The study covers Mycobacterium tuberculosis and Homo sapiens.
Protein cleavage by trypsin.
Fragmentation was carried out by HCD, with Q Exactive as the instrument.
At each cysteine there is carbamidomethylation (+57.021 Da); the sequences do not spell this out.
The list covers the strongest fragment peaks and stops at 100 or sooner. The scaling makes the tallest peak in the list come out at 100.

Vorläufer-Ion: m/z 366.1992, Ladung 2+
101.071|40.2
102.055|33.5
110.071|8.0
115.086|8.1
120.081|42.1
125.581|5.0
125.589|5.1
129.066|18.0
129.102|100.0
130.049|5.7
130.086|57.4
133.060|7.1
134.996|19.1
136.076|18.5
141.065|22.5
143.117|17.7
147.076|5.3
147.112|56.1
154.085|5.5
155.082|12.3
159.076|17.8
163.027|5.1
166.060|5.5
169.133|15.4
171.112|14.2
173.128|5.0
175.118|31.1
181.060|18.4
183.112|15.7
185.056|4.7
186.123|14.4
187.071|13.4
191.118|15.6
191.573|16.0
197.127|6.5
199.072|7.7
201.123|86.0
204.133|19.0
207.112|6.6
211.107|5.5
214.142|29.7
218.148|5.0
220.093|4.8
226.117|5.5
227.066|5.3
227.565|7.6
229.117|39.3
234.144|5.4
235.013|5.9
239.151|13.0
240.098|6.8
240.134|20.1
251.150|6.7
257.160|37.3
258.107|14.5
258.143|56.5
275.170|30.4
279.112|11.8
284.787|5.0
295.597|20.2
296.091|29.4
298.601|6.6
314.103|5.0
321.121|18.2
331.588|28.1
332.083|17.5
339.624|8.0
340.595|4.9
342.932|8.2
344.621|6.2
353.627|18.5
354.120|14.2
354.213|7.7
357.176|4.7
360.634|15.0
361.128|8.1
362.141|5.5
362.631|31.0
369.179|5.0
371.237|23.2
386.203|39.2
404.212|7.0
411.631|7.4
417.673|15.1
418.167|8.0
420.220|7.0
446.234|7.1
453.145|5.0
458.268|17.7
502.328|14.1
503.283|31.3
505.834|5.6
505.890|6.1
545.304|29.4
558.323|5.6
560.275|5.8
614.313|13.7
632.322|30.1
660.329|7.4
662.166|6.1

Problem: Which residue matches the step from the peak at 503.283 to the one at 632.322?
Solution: The gap is 129.039, which matches glutamate (E), residue mass 129.043.

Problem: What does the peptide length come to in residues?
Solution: Its length is 7 residues.

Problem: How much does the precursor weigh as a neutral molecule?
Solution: That works out to 730.384 Da: (m/z − 1.00728) × 2.

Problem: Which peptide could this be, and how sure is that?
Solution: VEVEAGK
Conf.: 99%
Not ruled out: none

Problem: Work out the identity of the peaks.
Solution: 129.102 -> y1-H2O, 201.123 -> a2, 130.086 -> y1-NH3, 258.143 -> y3-NH3, 147.112 -> y1, 229.117 -> b2, 386.203 -> y4-H2O, 257.160 -> y3-H2O, 102.055 -> imm(E), 503.283 -> y5, 275.170 -> y3, 632.322 -> y6, 204.133 -> y2, 258.107 -> internal EAG, 186.123 -> y2-H2O, 614.313 -> y6-H2O, 404.212 -> y4, 240.098 -> internal EAG-H2O, 211.107 -> b2-H2O, 357.176 -> internal VEAG

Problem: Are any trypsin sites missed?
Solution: No missed sites.